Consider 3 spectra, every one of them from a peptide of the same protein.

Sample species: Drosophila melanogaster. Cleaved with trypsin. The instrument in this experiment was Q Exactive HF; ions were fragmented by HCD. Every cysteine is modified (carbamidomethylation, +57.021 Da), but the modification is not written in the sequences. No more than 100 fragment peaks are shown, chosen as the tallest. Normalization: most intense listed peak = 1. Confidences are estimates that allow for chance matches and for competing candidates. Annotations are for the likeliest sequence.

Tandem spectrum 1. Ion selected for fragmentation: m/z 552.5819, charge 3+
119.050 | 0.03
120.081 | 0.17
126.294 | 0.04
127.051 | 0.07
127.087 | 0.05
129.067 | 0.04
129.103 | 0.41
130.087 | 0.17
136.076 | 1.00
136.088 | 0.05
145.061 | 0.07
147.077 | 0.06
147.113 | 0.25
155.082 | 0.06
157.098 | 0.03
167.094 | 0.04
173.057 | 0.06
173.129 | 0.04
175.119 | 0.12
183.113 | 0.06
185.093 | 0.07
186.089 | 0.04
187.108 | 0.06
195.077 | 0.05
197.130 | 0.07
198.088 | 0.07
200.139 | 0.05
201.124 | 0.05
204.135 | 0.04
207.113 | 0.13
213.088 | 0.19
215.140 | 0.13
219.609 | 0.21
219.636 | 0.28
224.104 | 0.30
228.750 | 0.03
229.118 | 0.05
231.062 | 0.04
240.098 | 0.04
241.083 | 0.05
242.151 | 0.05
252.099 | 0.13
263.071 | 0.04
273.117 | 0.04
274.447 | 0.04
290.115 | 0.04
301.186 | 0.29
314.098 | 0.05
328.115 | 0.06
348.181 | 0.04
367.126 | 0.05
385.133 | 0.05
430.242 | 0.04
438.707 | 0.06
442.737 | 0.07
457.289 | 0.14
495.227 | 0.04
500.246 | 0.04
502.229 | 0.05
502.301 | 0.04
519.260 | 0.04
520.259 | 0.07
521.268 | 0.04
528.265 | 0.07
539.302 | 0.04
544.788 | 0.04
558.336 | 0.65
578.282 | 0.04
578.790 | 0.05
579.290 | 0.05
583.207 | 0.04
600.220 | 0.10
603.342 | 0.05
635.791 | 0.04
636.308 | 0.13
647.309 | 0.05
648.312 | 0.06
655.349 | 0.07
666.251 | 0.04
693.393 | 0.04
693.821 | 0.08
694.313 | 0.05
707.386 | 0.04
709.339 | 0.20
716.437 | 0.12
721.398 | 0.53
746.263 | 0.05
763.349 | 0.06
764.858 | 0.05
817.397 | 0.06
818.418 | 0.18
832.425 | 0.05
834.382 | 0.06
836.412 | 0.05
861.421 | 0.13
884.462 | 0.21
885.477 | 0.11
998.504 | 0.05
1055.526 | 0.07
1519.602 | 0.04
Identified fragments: 136.076 [Imm-Y], 558.336 [y5+], 721.398 [y6+], 129.103 [y1-H2O+], 301.186 [y3+], 147.113 [y1+], 884.462 [y7+], 213.088 [PD internal], 130.087 [y1-NH3+], 457.289 [y4+], 252.099 [b3-H2O+], 636.308 [y11++], 693.821 [y12++], 442.737 [y7++], 145.061 [a2+], 1055.526 [y9+], 185.093 [PD-CO internal], 528.265 [y9++], 173.057 [b2+], 328.115 [PDD internal], 187.108 [y2-NH3+], 155.082 [GP internal], 127.087 [GP-CO internal], 579.290 [y10++ 13C], 367.126 [b4-H2O+], 998.504 [y8+], 578.790 [y10++], 385.133 [b4+], 583.207 [b6-H2O+], 204.135 [y2+], 519.260 [y9-H2O++], 231.062 [DD internal], 273.117 [TGN internal]
Suggested sequence: DGPDDTGNYYTRPGK
Confidence in the match: firm

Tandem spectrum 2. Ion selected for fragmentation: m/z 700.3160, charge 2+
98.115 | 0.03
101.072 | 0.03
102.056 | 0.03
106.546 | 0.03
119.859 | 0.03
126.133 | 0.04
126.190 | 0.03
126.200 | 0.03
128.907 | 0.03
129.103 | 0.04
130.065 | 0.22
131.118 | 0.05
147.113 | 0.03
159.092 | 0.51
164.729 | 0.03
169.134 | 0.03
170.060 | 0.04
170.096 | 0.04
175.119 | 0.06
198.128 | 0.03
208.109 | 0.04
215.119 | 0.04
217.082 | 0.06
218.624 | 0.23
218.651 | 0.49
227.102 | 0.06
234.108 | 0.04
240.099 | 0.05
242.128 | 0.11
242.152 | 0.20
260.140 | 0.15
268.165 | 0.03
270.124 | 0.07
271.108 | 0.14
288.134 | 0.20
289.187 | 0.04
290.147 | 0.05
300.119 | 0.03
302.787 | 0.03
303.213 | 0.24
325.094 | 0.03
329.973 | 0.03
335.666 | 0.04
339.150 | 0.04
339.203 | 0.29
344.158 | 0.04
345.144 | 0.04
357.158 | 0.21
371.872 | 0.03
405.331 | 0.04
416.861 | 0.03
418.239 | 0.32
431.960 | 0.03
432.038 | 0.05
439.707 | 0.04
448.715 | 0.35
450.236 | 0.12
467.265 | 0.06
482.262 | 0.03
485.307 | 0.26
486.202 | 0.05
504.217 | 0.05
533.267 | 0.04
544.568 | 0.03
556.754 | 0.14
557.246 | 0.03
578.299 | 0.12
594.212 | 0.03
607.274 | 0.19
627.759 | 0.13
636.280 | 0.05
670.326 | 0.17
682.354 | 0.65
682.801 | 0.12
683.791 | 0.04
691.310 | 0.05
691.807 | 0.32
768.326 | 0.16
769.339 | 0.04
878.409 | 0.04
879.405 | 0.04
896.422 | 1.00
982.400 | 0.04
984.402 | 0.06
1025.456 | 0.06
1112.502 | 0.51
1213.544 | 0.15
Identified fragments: 896.422 [y7+], 1112.502 [y9+], 159.092 [Imm-W], 448.715 [y7++], 691.807 [precursor-NH3++], 418.239 [y3+], 303.213 [y2+], 357.158 [b3-H2O+], 288.134 [b2+], 607.274 [y10++], 670.326 [y5+], 1213.544 [y10+], 260.140 [a2+], 556.754 [y9++], 270.124 [b2-H2O+], 217.082 [SE internal], 227.102 [EP internal], 1025.456 [y8+], 691.310 [precursor-H2O++], 486.202 [b4-H2O+], 129.103 [y1-H2O+], 335.666 [y5++], 533.267 [y4+], 879.405 [y7-NH3+], 982.400 [b8+], 878.409 [y7-H2O+], 439.707 [y7-H2O++], 147.113 [y1+], 594.212 [PEHDD internal], 102.056 [Imm-E]
Suggested sequence: WTSEPEHDDRK
Confidence in the match: firm

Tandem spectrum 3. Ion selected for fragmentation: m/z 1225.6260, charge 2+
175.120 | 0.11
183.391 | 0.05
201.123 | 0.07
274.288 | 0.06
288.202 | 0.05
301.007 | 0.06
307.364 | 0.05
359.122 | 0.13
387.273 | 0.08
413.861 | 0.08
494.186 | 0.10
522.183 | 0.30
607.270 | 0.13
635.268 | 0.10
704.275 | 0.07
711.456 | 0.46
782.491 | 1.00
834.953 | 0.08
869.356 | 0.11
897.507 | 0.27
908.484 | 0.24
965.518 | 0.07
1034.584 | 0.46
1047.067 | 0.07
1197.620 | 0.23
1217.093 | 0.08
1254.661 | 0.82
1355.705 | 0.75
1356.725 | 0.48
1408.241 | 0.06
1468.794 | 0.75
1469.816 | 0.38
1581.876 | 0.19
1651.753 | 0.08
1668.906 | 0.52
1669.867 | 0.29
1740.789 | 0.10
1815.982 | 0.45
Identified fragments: 782.491 [y8+], 1254.661 [y12+], 1355.705 [y13+], 1468.794 [y14+], 1668.906 [y16+], 711.456 [y7+], 1034.584 [y10+], 1815.982 [y17+], 522.183 [b5+], 897.507 [y9+], 908.484 [y17++], 1197.620 [y11+], 1581.876 [y15+], 359.122 [b4+], 607.270 [a6+], 869.356 [b8+], 175.120 [y1+], 494.186 [a5+], 635.268 [b6+], 1217.093 [precursor-NH3++], 834.953 [y16++], 387.273 [y3+], 201.123 [SL internal], 288.202 [y2+]
Suggested sequence: GGEDYIFSLLTGYHDAPAGVVLR
Confidence in the match: firm

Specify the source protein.
Cytochrome c1, heme protein, mitochondrial (Cyt-c1, Q9VRL0).

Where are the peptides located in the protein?
DGPDDTGNYYTRPGK (137-151), GGEDYIFSLLTGYHDAPAGVVLR (187-209), WTSEPEHDDRK (257-267).

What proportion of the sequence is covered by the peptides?
That is 49 of 307 residues, so 16%.